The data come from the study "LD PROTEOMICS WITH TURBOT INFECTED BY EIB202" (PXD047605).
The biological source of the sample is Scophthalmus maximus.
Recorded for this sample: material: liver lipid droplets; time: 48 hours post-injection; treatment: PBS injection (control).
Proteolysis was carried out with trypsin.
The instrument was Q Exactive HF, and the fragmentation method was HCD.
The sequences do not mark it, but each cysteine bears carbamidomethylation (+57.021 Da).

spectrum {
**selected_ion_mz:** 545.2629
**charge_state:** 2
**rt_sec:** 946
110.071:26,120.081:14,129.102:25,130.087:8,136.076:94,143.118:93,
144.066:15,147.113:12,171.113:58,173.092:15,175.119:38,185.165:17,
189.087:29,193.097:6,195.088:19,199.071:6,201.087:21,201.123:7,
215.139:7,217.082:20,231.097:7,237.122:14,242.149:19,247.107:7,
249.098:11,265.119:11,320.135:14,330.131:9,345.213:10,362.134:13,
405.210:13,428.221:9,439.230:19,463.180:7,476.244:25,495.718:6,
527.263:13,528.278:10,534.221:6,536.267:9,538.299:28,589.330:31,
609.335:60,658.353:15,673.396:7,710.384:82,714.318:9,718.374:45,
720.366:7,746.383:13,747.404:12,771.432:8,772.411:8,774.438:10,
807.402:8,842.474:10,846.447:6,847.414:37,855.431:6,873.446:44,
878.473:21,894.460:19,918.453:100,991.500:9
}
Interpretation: DTYTAVTYR, probability 0.99
Mods: none; Precursor mass error: -2.4 ppm; Share of listed intensity explained: 34%; Cleavages seen: 6 of 8; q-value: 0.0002; Precursor neutral mass: 1088.511 Da; Residues the ladder does not order: D1-T2, T7-Y8
Ions assigned: 136.076 immonium Y; 175.119 y1; 189.087 a2; 199.071 b2-18; 217.082 b2; 362.134 b3-18; 428.221 y7-18^2; 439.230 y3; 463.180 b4-18; 534.221 b5-18; 538.299 y4; 609.335 y5; 710.384 y6; 855.431 y7-18; 873.446 y7